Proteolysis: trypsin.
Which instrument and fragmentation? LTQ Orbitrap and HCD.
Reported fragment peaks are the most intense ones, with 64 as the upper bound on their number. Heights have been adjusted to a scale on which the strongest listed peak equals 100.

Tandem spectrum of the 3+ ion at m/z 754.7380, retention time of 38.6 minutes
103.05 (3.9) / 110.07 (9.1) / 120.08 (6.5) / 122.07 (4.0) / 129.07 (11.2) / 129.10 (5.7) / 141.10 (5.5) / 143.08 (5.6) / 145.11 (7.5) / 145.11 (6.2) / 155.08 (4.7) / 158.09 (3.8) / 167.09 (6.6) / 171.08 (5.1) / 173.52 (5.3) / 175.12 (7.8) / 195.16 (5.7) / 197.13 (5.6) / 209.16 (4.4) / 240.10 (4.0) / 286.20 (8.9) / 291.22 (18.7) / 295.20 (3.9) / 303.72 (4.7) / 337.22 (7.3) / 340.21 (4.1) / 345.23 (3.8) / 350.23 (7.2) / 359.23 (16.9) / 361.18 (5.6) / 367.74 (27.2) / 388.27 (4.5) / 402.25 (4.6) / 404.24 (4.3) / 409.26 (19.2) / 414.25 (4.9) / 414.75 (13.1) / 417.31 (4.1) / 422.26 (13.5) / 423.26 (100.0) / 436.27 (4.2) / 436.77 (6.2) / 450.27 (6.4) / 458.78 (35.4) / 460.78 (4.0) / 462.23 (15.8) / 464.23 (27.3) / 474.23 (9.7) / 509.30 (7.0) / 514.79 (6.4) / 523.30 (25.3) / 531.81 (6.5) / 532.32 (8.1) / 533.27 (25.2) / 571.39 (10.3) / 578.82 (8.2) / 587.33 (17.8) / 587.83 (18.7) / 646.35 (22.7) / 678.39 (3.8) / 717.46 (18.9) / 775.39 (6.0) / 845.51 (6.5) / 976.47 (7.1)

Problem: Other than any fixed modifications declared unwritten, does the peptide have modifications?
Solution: Yes - an iTRAQ 4-plex tag on the N-terminus, an iTRAQ 4-plex tag on K1 and carbamidomethylation on E16.

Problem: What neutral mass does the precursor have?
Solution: From (m/z − 1.00728) × 3 we get 2261.192 Da.

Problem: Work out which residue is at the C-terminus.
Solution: R (arginine).

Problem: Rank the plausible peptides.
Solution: [iTRAQ4plex]-K[iTRAQ4plex]ATQQAEQLSNELATE[Carbamidomethyl]R
Assignment confidence: 0.90
Not ruled out: -

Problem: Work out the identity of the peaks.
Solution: y1-NH3 = 158.09; y1 = 175.12; b1(2+) = 209.16; b3-H2O(2+) = 286.20; b3(2+) = 295.20; b4-H2O(2+) = 350.23; b4(2+) = 359.23; y2 = 361.18; b5-H2O(2+) = 414.25; b5-NH3(2+) = 414.75; b1 = 417.31; b5(2+) = 423.26; b6-NH3(2+) = 450.27; b6(2+) = 458.78; y3 = 462.23; b7-NH3(2+) = 514.79; b7(2+) = 523.30; y4 = 533.27; b3-H2O = 571.39; b8-NH3(2+) = 578.82; b8(2+) = 587.33; b8(2+) isotope = 587.83; y5 = 646.35; b10-H2O(2+) = 678.39; b4 = 717.46; y6 = 775.39; b5 = 845.51; y8 = 976.47

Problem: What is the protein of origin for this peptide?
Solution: Myosin-11 (MYH11, P35749), residues 1761 to 1777.

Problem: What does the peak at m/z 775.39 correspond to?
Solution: m/z 775.39: y6, the last 6 residues (ELATER), charge 1+.